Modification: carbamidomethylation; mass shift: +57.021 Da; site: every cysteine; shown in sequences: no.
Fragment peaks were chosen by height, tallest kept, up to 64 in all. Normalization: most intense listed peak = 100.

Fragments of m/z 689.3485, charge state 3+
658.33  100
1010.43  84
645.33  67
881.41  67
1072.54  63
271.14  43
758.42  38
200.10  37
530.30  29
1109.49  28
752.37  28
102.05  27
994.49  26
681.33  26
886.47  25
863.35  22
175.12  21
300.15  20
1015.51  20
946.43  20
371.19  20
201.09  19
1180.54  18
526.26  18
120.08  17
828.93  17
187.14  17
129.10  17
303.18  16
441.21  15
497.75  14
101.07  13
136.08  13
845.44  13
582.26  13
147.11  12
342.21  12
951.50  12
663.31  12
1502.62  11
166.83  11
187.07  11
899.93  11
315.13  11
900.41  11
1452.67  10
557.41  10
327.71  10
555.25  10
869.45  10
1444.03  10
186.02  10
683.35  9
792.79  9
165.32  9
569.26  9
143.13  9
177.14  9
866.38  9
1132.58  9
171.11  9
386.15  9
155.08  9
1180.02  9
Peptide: [Carbamyl]-KHADSVAELGEQIDNLQR
Match confidence: 0.99
Mods: carbamylation on the N-terminus; Monoisotopic mass: 2065.0188 Da; Error: +2.3 ppm; Explained intensity: 50%; Cleavages seen: 12 of 17; Neutral mass: 2065.024 Da; Order taken from the database: K1-S5, N15-L16
Fragment ions: 101.07 (imm(Q)), 102.05 (imm(E)), 171.11 (internal-VA), 175.12 (y1), 187.07 (internal-AD), 201.09 (internal-AE), 300.15 (internal-VAE), 303.18 (y2), 315.13 (internal-GEQ), 371.19 (y6-NH3++), 441.21 (b8++), 497.75 (b9++), 526.26 (b10++), 530.30 (y4), 582.26 (b5), 645.33 (y5), 663.31 (b6-H2O), 681.33 (b6), 683.35 (parent-H2O+++), 752.37 (b7), 758.42 (y6), 869.45 (y7-NH3), 881.41 (b8), 886.47 (y7), 994.49 (b9), 1015.51 (y8), 1072.54 (y9), 1180.54 (b11)

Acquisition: Sampled organism(s): Homo sapiens. Conditions of this sample: clinical group: histologically normal; time: adult; material: liver; extract: SDS-PAGE gel protein fractionation; method: gel fractionation, LTQ Orbitrap Velos; fraction: 26. Digestion enzyme: trypsin. For these spectra the fragmentation method was HCD.